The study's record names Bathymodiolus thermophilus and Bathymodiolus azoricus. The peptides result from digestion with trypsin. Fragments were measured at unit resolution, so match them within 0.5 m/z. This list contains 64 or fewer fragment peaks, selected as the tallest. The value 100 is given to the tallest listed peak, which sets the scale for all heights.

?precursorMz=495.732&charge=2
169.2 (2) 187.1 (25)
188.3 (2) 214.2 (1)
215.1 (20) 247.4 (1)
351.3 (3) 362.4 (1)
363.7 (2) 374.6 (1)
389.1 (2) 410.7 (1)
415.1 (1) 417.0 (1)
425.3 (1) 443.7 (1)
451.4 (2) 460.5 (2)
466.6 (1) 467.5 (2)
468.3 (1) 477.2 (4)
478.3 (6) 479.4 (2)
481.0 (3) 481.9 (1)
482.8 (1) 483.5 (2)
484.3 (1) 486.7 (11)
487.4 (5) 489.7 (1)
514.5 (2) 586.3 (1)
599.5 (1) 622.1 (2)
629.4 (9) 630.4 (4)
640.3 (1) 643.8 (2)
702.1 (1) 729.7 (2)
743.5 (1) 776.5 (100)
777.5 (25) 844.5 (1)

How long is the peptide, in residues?
It contains 8 residues.

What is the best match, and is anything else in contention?
DVFDYGFK (98%)

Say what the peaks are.
y6 776.5 | a2 187.1 | y6 13C 777.5 | b2 215.1 | parent-H2O++ 486.7 | y5 629.4 | y5 13C 630.4 | b4 477.2 | y3 351.3 | y6++ 389.1 | y4 514.5

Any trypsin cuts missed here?
The peptide contains none.

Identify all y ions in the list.
y3, y4, y5 and y6.

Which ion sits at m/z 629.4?
m/z 629.4 is y5: the last 5 residues (DYGFK), charge 1+.